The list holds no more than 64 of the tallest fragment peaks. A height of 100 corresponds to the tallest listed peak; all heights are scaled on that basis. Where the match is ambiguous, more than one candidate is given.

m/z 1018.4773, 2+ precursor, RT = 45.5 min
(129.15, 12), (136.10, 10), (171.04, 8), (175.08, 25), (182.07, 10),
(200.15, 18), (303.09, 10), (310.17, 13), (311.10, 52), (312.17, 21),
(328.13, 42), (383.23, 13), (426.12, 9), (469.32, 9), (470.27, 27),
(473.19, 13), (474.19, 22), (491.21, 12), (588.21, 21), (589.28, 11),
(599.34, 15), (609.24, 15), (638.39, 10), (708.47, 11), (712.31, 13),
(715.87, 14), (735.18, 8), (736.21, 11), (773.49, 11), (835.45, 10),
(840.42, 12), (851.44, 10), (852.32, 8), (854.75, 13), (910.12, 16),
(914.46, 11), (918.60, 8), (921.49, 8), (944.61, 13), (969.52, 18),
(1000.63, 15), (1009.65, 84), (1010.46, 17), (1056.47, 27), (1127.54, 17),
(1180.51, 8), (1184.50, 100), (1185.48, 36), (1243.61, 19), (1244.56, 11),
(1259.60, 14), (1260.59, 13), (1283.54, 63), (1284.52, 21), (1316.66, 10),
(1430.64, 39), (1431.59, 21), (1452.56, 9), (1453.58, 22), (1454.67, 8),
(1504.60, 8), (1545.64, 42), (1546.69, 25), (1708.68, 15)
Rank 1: QAQYN[Deamidated]FVGASEQLESAHR
ID confidence: almost certain, 99%
Mods: deamidation on N5
Molecular formula: C87H130N26O31
Monoisotopic mass: 2034.9395 Da
Precursor mass error: +0.3 ppm
Matched intensity: 74%
Bonds covered: 16 of 17
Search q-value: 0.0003
Residues the ladder does not order: Q1-A2
Interpreted peaks:
y11 1184.50
parent-H2O^2 1009.65
y12 1283.54
b3-NH3 311.10
b3 328.13
y14 1545.64
y13 1430.64
y11 isotope 1185.48
y9 1056.47
y4 470.27
y1 175.08
y14 isotope 1546.69
b4-NH3 474.19
b5-H2O 588.21
y13 isotope 1431.59
y12 isotope 1284.52
y2 312.17
b2 200.15
y8 969.52
y10 1127.54
y15 1708.68
y5 599.34
y13^2 715.87
y6 712.31
b4-H2O 473.19
b3-H2O 310.17
y3 383.23
y7 840.42
b4 491.21
b6-NH3 736.21
y14^2 773.49
b2-H2O 182.07
Y immonium 136.10
b7-NH3 835.45
b6-H2O 735.18
b7 852.32

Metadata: Protein digestion was performed with trypsin. Instrument: Orbitrap Fusion (fragmentation by HCD). The fragment scans are low resolution (about ±0.5 m/z).